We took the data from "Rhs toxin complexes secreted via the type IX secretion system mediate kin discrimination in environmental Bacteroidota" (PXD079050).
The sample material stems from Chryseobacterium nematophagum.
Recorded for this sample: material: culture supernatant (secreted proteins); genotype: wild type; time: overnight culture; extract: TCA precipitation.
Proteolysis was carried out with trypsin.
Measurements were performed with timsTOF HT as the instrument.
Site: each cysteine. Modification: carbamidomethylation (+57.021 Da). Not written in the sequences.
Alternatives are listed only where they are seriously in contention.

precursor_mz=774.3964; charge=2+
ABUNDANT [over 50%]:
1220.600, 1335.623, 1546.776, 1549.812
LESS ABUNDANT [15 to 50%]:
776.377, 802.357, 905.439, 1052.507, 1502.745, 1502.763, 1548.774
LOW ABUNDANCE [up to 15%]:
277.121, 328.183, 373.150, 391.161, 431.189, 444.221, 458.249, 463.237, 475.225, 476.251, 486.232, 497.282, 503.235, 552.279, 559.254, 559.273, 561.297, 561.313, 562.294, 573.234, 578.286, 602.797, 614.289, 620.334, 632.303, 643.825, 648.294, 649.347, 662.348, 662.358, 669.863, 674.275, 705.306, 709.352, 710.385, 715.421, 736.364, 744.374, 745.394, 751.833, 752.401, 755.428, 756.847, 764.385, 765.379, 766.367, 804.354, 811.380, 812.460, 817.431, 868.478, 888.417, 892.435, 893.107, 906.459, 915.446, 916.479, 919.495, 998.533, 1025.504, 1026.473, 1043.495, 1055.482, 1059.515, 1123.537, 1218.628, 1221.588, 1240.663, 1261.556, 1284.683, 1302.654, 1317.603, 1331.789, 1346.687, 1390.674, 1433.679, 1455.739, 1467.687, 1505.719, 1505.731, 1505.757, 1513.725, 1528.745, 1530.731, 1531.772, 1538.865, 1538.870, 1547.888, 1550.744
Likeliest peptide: VIDPAFQDTPMSVK
Chance of being right: 0.99
Monoisotopic mass: 1546.7701 Da; Precursor mass error: +5.2 ppm; Share of listed intensity explained: 29%; Bonds covered: 7 of 13; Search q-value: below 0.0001; Order not shown by the fragments: V1-I2, Q7-D8, P10-K14
Ion assignments:
328.183,b3
431.189,internal DPAF
444.221,y8-H2O++
559.254,internal PAFQD
561.313,y5
662.358,y6
765.379,parent-H2O++
888.417,y8-NH3
905.439,y8
1052.507,y9
1123.537,y10
1220.600,y11
1317.603,y12-H2O
1335.623,y12
Probable second peptide in the scan: EFNIQIPDDQAEK/2 at m/z 773.88, with b2 277.121, b3 391.161, b5 632.303, y6 705.306, y7 802.357, y8 915.446, y9 1043.495